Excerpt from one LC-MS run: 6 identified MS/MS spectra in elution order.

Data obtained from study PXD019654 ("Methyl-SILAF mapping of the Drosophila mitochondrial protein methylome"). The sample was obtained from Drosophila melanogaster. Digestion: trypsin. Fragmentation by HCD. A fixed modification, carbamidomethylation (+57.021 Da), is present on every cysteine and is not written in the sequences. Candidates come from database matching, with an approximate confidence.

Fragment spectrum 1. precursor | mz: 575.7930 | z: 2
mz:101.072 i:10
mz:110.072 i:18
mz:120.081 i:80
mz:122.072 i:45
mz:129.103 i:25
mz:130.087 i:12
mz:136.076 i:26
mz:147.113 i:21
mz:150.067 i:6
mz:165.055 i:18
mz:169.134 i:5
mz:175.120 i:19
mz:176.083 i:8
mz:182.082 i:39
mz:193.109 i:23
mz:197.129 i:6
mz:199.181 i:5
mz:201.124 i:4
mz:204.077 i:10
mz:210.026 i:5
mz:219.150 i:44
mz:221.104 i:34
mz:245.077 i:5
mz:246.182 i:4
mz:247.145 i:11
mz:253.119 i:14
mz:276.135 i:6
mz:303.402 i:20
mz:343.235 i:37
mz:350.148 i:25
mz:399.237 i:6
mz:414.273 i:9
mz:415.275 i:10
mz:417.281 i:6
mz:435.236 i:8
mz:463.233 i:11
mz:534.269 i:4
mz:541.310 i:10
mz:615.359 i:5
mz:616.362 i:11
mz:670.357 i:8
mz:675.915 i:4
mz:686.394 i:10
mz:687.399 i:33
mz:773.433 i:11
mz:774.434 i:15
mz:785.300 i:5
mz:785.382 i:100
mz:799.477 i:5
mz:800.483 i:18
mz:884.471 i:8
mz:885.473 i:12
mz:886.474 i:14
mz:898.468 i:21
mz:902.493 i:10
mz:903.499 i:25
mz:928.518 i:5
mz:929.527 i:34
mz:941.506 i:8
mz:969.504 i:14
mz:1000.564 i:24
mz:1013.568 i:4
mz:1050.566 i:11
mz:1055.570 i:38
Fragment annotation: 182.08 (y1), 253.12 (y2), 399.24 (b3), 541.31 (b5), 670.36 (b6), 785.38 (b7), 898.47 (b8), 969.50 (b9), 941.51 (a9), 136.08 (Imm-Y)
Match: RIEAAEDIAY
Certainty: 99%
Could also be: nothing close

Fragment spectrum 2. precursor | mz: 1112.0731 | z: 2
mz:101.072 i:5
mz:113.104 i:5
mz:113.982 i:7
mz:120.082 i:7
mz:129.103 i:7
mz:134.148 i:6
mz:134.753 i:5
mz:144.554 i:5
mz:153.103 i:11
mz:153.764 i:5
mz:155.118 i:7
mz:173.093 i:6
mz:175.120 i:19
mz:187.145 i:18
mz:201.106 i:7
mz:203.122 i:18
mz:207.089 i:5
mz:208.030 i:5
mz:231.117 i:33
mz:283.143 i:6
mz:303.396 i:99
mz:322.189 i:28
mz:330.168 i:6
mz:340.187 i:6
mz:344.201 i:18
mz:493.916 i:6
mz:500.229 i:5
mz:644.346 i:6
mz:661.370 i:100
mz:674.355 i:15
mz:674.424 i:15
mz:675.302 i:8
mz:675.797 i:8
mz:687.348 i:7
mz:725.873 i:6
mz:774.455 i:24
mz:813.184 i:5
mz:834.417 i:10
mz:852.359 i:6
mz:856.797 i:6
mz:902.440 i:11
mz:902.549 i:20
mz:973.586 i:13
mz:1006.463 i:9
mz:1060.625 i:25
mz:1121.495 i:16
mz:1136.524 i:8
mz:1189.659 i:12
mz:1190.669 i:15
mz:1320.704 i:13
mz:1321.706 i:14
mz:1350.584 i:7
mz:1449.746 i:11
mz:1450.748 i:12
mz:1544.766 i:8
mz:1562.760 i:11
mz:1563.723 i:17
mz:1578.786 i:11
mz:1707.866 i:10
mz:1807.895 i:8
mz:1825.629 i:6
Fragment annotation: 175.12 (y1), 322.19 (y2), 661.37 (y5), 774.46 (y6), 902.55 (y7), 973.59 (y8), 1060.63 (y9), 1189.66 (y10), 1320.70 (y11), 1449.75 (y12), 1578.79 (y13), 1807.90 (y15), 231.12 (b2), 344.20 (b3), 644.35 (b6), 902.44 (b8), 203.12 (a2), 173.09 (internal-AT), 340.19 (internal-PLE), 101.07 (Imm-Q), 120.08 (Imm-F), 1190.67 (y10 iso1), 1321.71 (y11 iso1), 1450.75 (y12 iso1)
Match: VMIATQEEMESAKLPLEFR at M+1
Certainty: 99%
Could also be: nothing close

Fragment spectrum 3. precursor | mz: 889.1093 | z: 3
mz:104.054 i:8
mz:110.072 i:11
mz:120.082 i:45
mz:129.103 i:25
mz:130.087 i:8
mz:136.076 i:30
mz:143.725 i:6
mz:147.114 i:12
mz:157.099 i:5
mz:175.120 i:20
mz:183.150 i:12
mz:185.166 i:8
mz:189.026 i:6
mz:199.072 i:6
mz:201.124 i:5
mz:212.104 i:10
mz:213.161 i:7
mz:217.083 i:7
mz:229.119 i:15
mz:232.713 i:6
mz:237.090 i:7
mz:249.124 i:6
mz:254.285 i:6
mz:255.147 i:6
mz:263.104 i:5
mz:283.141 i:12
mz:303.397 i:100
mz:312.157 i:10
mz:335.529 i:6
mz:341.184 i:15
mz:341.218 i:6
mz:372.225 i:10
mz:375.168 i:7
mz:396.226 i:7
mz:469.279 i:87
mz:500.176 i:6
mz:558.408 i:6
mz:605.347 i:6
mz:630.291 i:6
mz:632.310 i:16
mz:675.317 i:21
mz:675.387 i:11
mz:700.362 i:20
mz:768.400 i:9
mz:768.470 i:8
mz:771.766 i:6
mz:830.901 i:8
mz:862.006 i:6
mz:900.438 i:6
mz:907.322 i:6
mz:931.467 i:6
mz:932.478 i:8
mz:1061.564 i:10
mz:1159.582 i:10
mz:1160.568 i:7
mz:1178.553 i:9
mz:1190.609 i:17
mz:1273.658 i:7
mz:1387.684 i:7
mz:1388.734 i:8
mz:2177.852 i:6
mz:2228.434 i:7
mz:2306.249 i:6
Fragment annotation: 147.11 (y1), 372.23 (y3), 469.28 (y4), 1178.55 (y10), 768.40 (b7), 931.47 (b8), 1159.58 (b10), 1387.68 (b12), 129.10 (y1-18), 130.09 (y1-17), 110.07 (Imm-H), 120.08 (Imm-F), 136.08 (Imm-Y), 932.48 (b8 iso1)
Match: FLHGLAEYLDLDVSDCYALPPQK at M+1
Certainty: 90%
Could also be: nothing close

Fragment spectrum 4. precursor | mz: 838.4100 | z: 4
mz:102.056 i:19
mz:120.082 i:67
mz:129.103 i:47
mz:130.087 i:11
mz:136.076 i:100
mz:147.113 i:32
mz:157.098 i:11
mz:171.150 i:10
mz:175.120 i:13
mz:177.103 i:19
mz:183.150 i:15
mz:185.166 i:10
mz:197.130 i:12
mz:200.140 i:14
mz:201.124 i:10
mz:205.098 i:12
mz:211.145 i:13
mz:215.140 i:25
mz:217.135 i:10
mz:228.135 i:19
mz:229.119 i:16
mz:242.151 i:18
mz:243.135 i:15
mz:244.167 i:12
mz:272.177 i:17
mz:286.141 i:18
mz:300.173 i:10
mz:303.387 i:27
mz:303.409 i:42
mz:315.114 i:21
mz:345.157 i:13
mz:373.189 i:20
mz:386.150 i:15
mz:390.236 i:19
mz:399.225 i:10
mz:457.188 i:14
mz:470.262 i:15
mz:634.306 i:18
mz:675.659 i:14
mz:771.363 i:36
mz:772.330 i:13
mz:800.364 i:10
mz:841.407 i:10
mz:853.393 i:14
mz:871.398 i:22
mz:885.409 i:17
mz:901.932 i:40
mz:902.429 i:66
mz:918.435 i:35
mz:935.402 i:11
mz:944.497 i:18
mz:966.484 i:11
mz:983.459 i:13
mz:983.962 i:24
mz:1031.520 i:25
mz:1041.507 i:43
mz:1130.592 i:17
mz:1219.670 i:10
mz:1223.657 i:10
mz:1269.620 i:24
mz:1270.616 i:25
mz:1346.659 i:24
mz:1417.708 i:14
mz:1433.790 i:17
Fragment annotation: 147.11 (y1), 390.24 (y4), 634.31 (y6), 771.36 (y7), 918.44 (y8), 1031.52 (y9), 1130.59 (y10), 1346.66 (y12), 1417.71 (y13), 853.39 (y16^2), 901.93 (y17^2), 983.46 (y18^2), 300.17 (b2), 800.36 (b7), 871.40 (b8), 1041.51 (b10), 1269.62 (b12), 129.10 (y1-18), 130.09 (y1-17), 966.48 (b9-18), 272.18 (a2), 157.10 (internal-GV), 201.12 (internal-VE-28), 215.14 (internal-EI-28), 229.12 (internal-VE), 242.15 (internal-ALG), 243.14 (internal-EI), 286.14 (internal-LGD), 315.11 (internal-PGC), 386.15 (internal-PGCA), 399.23 (internal-LGVE), 457.19 (internal-PGCAA), 102.06 (Imm-E), 120.08 (Imm-F), 136.08 (Imm-Y), 902.43 (y17^2 iso1), 983.96 (y18^2 iso1), 1270.62 (b12 iso1)
Match: WLGDQAEALGVEIYPGCAASEVLFHEDGSVK at M+3
Certainty: 99%
Could also be: nothing close

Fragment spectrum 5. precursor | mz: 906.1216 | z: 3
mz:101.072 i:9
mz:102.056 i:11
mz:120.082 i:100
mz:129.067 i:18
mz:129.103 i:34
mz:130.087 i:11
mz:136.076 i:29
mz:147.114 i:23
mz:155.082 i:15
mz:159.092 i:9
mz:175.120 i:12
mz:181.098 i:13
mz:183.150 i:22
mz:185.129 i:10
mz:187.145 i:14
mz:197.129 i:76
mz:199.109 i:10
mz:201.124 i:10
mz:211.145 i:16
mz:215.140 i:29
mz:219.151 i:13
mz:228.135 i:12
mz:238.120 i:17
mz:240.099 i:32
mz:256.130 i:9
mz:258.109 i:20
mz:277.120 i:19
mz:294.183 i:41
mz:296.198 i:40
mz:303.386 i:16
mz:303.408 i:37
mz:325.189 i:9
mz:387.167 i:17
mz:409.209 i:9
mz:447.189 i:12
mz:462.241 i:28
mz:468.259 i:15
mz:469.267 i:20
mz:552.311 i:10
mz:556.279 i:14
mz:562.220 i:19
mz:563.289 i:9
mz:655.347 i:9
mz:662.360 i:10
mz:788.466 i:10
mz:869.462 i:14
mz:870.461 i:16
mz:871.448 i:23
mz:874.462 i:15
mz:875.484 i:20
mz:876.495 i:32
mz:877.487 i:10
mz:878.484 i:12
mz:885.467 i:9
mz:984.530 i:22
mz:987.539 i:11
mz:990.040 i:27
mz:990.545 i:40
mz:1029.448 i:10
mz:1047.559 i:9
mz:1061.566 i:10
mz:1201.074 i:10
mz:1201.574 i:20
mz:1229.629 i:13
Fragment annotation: 147.11 (y1), 294.18 (y2), 409.21 (y3), 556.28 (y4), 655.35 (y5), 990.04 (y17^2), 1047.56 (y18^2), 258.11 (b2), 129.10 (y1-18), 130.09 (y1-17), 240.10 (b2-18), 387.17 (b3-18), 102.06 (a1), 101.07 (Imm-Q), 120.08 (Imm-F), 990.55 (y17^2 iso1)
Match: EQFESDPILVFRPGETDVVFDFK at M+2
Certainty: 90%
Could also be: nothing close

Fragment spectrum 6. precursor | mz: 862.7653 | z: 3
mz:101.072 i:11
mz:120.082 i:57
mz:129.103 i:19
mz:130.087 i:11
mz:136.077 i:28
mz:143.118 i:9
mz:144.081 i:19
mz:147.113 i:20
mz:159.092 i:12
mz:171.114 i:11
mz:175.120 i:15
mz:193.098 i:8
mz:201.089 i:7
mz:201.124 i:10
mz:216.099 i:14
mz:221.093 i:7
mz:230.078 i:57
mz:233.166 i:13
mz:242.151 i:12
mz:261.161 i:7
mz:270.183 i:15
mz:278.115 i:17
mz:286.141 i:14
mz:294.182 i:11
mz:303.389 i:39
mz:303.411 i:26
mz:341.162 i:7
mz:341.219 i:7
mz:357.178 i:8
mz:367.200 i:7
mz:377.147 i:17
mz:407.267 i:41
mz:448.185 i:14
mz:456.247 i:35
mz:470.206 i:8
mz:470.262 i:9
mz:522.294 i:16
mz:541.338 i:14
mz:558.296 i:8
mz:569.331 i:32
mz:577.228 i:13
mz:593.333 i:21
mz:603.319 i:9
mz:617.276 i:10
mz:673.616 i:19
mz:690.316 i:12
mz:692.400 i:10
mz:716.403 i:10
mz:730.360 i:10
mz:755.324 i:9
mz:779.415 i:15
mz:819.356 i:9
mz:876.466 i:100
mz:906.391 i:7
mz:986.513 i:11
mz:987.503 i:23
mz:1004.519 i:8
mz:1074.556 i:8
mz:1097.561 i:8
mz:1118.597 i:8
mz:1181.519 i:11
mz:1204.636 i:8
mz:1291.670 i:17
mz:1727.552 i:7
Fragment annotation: 147.11 (y1), 407.27 (y3), 779.42 (y6), 876.47 (y7), 1004.52 (y8), 1204.64 (y10), 1291.67 (y11), 230.08 (b2), 377.15 (b3), 448.19 (b4), 577.23 (b5), 690.32 (b6), 819.36 (b7), 906.39 (b8), 1181.52 (b10), 129.10 (y1-18), 130.09 (y1-17), 986.51 (y8-18), 987.50 (y8-17), 201.09 (internal-AE), 201.12 (internal-IS), 216.10 (internal-SQ), 233.17 (internal-FI-28), 242.15 (internal-LQ), 261.16 (internal-FI), 341.16 (internal-PGW), 470.21 (internal-PGWE), 617.28 (internal-PGWEF), 730.36 (internal-PGWEFI), 101.07 (Imm-Q), 120.08 (Imm-F), 159.09 (Imm-W)
Match: DNFAELESQFISSLQPGWEFIK at M+1
Certainty: 98%
Could also be: nothing close